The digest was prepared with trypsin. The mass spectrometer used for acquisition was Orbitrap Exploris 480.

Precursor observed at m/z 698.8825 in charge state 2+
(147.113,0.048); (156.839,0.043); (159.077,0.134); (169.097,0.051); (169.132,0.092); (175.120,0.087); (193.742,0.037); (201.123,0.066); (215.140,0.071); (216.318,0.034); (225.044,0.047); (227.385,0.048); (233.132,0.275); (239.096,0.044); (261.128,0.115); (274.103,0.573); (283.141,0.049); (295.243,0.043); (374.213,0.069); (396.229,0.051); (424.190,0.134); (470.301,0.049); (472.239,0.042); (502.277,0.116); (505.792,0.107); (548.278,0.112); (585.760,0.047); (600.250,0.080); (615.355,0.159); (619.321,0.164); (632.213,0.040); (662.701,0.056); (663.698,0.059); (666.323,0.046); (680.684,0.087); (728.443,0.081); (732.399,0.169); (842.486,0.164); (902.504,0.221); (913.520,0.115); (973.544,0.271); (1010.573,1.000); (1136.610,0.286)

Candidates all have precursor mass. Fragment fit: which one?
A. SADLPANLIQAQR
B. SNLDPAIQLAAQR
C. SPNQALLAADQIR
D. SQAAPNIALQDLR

Answer: A, SADLPANLIQAQR.

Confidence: very strong
Peak assignments:
ion	m/z
y1	175.12
y3	374.21
y4	502.28
y5	615.36
y6	728.44
y7	842.49
y8	913.52
y9	1010.57
y9²⁺	505.79
b2	159.08
b3	274.10
internal PA	169.10
internal PAN	283.14